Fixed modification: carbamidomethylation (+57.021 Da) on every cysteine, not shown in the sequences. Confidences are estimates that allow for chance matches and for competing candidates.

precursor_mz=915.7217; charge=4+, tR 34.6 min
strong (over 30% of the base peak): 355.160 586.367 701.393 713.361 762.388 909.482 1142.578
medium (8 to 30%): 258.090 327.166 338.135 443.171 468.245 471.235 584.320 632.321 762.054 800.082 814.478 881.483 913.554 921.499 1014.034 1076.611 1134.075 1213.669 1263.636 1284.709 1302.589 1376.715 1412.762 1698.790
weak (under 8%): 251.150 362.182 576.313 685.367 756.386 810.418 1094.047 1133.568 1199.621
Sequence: SFVHLEPVPQELPCGQTQTVQAHYVLN(deam)GQILR
Posterior probability: 99%
Modifications: deamidation on N27; Mass error: +0.3 ppm; Share of listed intensity explained: 91%; Bonds covered: 18 of 31; Precursor neutral mass: 3658.858 Da; Residues whose order the peaks leave open: S1-H4, P9-E11, G15-Q16, T17-V20, G28-R32
Assignments: {"251.150": "int(HL)", "258.090": "int(PC)", "355.160": "int(PQE)", "443.171": "int(PCGQ)", "468.245": "int(PQEL)", "471.235": "b4", "584.320": "b5", "586.367": "y5", "632.321": "b11^2+", "685.367": "a6", "701.393": "y6", "713.361": "b6", "762.054": "y20^3+", "762.388": "y20^3+ M+1", "810.418": "b7", "814.478": "y7", "881.483": "a8", "909.482": "b8", "913.554": "y8", "921.499": "y16^2+", "1014.034": "y18^2+", "1076.611": "y9", "1094.047": "y19^2+", "1133.568": "y20-18^2+", "1134.075": "y20-17^2+", "1142.578": "y20^2+", "1213.669": "y10", "1263.636": "b11", "1284.709": "y11", "1376.715": "b12", "1412.762": "y12"}

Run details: Protease: trypsin. How were the spectra acquired? On Q Exactive, using HCD.